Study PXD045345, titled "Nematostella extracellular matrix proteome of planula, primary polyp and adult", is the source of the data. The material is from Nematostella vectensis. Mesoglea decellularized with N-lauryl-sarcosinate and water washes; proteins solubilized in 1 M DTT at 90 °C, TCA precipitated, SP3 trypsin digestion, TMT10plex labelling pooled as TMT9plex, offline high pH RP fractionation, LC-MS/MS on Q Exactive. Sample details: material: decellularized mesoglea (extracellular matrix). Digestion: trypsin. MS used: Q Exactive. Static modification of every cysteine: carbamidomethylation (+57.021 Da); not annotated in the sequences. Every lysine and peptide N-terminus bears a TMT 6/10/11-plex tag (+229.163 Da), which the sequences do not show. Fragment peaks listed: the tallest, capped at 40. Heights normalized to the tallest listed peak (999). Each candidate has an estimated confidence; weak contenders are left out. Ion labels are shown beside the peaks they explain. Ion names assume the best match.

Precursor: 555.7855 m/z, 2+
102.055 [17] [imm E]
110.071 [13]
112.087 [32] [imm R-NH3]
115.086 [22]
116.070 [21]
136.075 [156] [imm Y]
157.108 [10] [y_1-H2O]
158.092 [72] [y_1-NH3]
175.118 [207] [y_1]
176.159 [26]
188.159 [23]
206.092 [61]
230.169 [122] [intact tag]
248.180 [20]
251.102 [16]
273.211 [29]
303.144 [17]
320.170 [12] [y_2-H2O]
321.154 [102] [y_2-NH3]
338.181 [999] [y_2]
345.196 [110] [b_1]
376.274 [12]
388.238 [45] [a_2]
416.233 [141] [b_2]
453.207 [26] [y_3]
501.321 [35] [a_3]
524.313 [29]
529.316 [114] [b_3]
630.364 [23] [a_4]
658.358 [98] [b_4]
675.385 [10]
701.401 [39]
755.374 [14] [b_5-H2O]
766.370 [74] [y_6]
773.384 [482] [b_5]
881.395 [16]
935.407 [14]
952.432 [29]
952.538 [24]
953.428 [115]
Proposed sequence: DAIEDYR (prob. 99%)
Elemental formula: C45[13C]4H76N11[15N]O17 | Calculated monoisotopic mass: 1109.5556 Da | From protein: Uncharacterized protein (NEMVEDRAFT_v1g248321, A7T095) | Precursor neutral mass: 1109.556 Da